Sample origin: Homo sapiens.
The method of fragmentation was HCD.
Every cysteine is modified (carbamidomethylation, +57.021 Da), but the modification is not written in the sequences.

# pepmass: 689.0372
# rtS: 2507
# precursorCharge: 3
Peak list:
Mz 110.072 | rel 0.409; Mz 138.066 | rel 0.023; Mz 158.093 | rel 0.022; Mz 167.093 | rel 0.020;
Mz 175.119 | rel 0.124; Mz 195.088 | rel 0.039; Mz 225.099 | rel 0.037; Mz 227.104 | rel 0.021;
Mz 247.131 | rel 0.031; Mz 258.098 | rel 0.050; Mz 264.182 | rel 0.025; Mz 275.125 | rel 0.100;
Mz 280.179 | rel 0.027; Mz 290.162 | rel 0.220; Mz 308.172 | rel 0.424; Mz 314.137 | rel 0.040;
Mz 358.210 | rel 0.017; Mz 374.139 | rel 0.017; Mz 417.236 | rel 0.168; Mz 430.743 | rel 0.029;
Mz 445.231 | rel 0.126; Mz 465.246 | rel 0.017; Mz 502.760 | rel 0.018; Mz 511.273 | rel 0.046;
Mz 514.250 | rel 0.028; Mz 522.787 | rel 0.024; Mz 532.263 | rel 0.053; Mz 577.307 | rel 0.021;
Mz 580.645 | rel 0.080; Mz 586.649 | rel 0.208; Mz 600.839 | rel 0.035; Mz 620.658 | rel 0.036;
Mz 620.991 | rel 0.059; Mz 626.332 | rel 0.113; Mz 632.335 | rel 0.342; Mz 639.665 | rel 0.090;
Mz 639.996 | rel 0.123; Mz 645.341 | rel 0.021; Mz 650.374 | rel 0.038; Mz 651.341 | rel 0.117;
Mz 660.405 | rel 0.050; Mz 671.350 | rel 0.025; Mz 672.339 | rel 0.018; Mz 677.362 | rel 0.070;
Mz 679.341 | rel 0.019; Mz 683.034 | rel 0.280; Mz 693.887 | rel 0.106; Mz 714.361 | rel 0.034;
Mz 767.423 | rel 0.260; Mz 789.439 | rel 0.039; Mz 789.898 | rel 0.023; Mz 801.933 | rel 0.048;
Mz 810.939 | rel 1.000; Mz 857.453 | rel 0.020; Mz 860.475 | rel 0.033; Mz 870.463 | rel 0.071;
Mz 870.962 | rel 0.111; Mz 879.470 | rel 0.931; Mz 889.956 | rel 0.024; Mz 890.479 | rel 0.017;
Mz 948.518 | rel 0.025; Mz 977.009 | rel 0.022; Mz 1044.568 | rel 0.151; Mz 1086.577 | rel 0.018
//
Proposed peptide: LGHHSFSVRPGTEATISIR
ID confidence: 0.99
Next best: none
Modifications: none
Chemical formula: C90H145N29O27
Mass error: +1.6 ppm
Explained intensity: 83%
Backbone bonds with an ion: 11 of 18
Protein match: Epithelial sodium channel subunit delta (SCNN1D, P51172)
Residues: 502-520
Order not fixed by the main ion series: P10-E13, A14-I18
Assignments: 110.072 = immonium H; 158.093 = y1-NH3; 167.093 = internal GH-CO; 175.119 = y1; 195.088 = internal GH; 225.099 = internal HS; 247.131 = internal HH-CO; 275.125 = internal HH; 280.179 = a3; 290.162 = b3-H2O; 308.172 = b3; 358.210 = y3-NH3; 417.236 = a4; 445.231 = b4; 502.760 = b9-NH3++; 511.273 = b9++; 514.250 = b5-H2O; 522.787 = y10++; 532.263 = b5; 586.649 = y16+++; 600.839 = y11++; 632.335 = y17+++; 650.374 = y12++; 651.341 = y18+++; 660.405 = y6; 683.034 = p-H2O+++; 693.887 = y13++; 767.423 = y14++; 801.933 = y15-H2O++; 810.939 = y15++; 870.463 = y16-H2O++; 870.962 = y16-NH3++; 879.470 = y16++; 1044.568 = y10